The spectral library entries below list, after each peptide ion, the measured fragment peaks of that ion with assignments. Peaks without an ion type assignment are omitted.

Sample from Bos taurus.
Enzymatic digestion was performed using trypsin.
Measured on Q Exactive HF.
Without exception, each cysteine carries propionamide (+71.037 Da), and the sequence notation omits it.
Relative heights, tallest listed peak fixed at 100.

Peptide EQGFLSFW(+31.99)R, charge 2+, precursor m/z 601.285
84.045 27 imm E-H2O
86.097 92 imm L/I
102.055 40 a_1
120.081 87 imm F
175.119 100 y_1
240.097 76 b_2-H2O
258.110 26 b_2
297.119 74 b_3-H2O
393.190 28 y_2
444.190 26 b_4-H2O
540.254 33 y_3
609.281 35 y_4-H2O
627.285 68 y_4
722.350 33 y_5-H2O
740.370 86 y_5
944.464 56 y_7
Confidence in the match: 90%

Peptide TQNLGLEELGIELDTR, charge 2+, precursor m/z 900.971
175.119 19 y_1
200.141 16 internal-NL-CO
213.086 14 b_2-NH3
228.134 16 internal-NL
230.113 81 b_2
276.167 82 y_2
285.157 22 internal-NLG
344.156 53 b_3
457.241 15 b_4
504.279 25 y_4
633.320 28 y_5
803.426 72 y_7
916.508 48 y_8
1045.550 55 y_9
1156.575 18 y_10-H2O
1174.592 75 y_10
1287.671 32 y_11
1344.700 100 y_12
1571.821 32 y_14
Confidence in the match: 99%